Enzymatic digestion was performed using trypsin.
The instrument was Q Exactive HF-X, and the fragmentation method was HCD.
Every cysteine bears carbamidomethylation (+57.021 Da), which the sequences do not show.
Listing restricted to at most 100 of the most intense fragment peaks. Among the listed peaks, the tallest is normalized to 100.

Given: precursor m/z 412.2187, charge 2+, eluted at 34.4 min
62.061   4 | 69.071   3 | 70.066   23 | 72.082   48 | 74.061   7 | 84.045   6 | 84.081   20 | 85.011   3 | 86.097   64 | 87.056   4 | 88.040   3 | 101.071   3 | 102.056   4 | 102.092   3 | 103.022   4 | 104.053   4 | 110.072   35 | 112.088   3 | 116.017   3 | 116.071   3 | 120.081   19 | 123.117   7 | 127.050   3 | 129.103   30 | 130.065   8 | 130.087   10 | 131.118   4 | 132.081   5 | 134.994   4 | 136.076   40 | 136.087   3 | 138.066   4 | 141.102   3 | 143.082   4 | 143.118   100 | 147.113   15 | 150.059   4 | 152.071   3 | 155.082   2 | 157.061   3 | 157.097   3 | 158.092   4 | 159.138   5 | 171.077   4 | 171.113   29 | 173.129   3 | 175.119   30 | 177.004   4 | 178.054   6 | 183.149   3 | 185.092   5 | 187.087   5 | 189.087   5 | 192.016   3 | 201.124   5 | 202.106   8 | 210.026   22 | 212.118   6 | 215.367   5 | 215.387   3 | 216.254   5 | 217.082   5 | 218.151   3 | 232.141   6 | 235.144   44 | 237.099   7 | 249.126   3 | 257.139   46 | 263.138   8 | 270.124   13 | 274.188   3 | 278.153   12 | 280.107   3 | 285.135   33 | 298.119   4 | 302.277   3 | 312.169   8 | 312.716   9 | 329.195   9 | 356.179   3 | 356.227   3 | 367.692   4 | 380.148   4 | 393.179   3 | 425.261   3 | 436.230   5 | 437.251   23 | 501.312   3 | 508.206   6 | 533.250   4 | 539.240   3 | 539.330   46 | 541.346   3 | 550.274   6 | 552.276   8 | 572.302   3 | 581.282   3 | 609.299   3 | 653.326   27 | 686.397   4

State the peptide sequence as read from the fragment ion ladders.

Precursor record: m/z 412.2187 | charge 2+ | neutral mass 822.423 Da.

y-ion series, C-terminus onward, starting at 19.018 (water plus a proton):
y1 175.119: +156.101 = R
y2 274.188: +99.069 = V
y3 437.251: +163.063 = Y
y4 552.276: +115.025 = D
y5 653.326: +101.050 = T
End of the y ladder to MH+: 170.10 = a gap that fits A + V, or G + L/I (order open)

What the steps support is <gap 170.10>TDYVR; they leave the rest open.

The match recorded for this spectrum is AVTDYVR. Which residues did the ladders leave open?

170.10: AV, 170.106 by calculation
Peptide mass: 822.424 Da (calculated).

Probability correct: 98%
Fragment ions:
| m/z | ion |
|---|---|
| 175.119 | y1 +R |
| 274.188 | y2 +V |
| 437.251 | y3 +Y |
| 552.276 | y4 +D |
| 653.326 | y5 +T |
| 171.113 | b2 +AV |
| 158.092 | y1-NH3 |
| 367.692 | y6-H2O(2+) |
| 143.118 | a2 |
| 380.148 | internal TDY |
| 72.082 | imm V |
| 74.061 | imm T |
| 88.040 | imm D |
| 112.088 | imm R-NH3 |
| 136.076 | imm Y |